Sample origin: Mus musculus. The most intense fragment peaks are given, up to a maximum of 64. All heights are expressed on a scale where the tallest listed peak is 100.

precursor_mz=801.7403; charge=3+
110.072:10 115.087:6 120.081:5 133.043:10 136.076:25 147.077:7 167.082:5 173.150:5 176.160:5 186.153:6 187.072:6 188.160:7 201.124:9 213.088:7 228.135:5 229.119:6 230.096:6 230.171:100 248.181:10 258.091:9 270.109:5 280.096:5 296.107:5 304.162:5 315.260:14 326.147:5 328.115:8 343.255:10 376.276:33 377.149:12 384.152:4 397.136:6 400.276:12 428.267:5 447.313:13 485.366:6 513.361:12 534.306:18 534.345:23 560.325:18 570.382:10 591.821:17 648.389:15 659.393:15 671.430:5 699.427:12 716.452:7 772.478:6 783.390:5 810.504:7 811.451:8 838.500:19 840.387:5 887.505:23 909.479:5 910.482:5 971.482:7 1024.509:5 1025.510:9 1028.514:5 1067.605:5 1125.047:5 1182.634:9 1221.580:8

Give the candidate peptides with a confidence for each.
(tmt)-LGLGERPN(deam)DSYC(cam)YNSAK(tmt) (99%)

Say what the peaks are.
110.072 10 ?
115.087 6 ?
120.081 5 ?
133.043 10 C(cam) immonium
136.076 25 Y immonium
147.077 7 ?
167.082 5 ?
173.150 5 ?
176.160 5 ?
186.153 6 ?
187.072 6 internal-GE
188.160 7 ?
201.124 9 ?
213.088 7 internal-PN(deam)
228.135 5 internal-GLG
229.119 6 ?
230.096 6 ?
230.171 100 intact tag
248.181 10 ?
258.091 9 ?
270.109 5 ?
280.096 5 ?
296.107 5 ?
304.162 5 ?
315.260 14 a1
326.147 5 ?
328.115 8 internal-PN(deam)D
343.255 10 b1
376.276 33 y1
377.149 12 ?
384.152 4 ?
397.136 6 ?
400.276 12 b2
428.267 5 b6++
447.313 13 y2
485.366 6 a3
513.361 12 b3
534.306 18 b8++
534.345 23 y3
560.325 18 ?
570.382 10 b4
591.821 17 b9++
648.389 15 y4
659.393 15 ?
671.430 5 a5
699.427 12 b5
716.452 7 ?
772.478 6 ?
783.390 5 ?
810.504 7 ?
811.451 8 y5
838.500 19 b6-NH3
840.387 5 ?
887.505 23 ?
909.479 5 ?
910.482 5 ?
971.482 7 y6
1024.509 5 ?
1025.510 9 ?
1028.514 5 ?
1067.605 5 b8
1125.047 5 ?
1182.634 9 b9
1221.580 8 y8